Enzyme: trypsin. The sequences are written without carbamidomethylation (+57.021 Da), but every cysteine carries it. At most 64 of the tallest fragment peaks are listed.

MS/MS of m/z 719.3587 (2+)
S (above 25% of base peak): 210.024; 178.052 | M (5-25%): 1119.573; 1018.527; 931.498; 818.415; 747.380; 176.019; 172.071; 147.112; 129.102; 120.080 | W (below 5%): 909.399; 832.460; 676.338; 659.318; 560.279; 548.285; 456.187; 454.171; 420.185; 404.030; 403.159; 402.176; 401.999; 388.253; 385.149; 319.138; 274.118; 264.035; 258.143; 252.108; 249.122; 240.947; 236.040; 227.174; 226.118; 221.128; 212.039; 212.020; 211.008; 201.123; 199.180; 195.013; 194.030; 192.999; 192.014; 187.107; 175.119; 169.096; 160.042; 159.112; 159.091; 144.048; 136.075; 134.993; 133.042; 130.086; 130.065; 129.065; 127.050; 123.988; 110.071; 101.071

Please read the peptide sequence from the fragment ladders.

Precursor: m/z 719.3587; charge: 2+; neutral mass: 1436.703 Da.

y ions, from the C-terminus, starting at water plus a proton (19.018):
y1 147.112: +128.094 = K
y3 388.253: +241.141 = maybe L/I + Q; order not shown
y4 548.285: +160.032 = C(+57.02)
y5 676.338: +128.053 = Q
y6 747.380: +71.042 = A
y7 818.415: +71.035 = A
y8 931.498: +113.083 = L/I
y9 1018.527: +87.029 = S
y10 1119.573: +101.046 = T
End of the y ladder to MH+: 318.14 = a gap (residues unknown)

From a start of one proton (1.007), the b ions read from the N-terminal end:
b2 172.071: +171.064 = maybe G + N; order not shown
b3 319.138: +147.067 = F
b4 420.185: +101.047 = T

These steps get as far as <gap 171.064>FTSLAAQC<gap 241.141>K, leaving the gaps open. Leu and Ile weigh the same, so both are written L.

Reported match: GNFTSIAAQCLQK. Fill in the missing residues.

Gap 171.064 -> GN (171.064)
Gap 241.141 -> LQ (241.143)
The whole peptide comes to 1436.708 Da, against 1436.703 measured.

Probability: 99%
Annotation: immonium Q (101.071), immonium F (120.080), y1-H2O (129.102), y1-NH3 (130.086), immonium C(cam) (133.042), y1 (147.112), b2 (172.071), y2-NH3 (258.143), b3 (319.138), y3 (388.253), b4-H2O (402.176), b4-NH3 (403.159), b4 (420.185), y4 (548.285), y5-NH3 (659.318), y5 (676.338), y6 (747.380), y7 (818.415), y8 (931.498), y9 (1018.527), y10 (1119.573)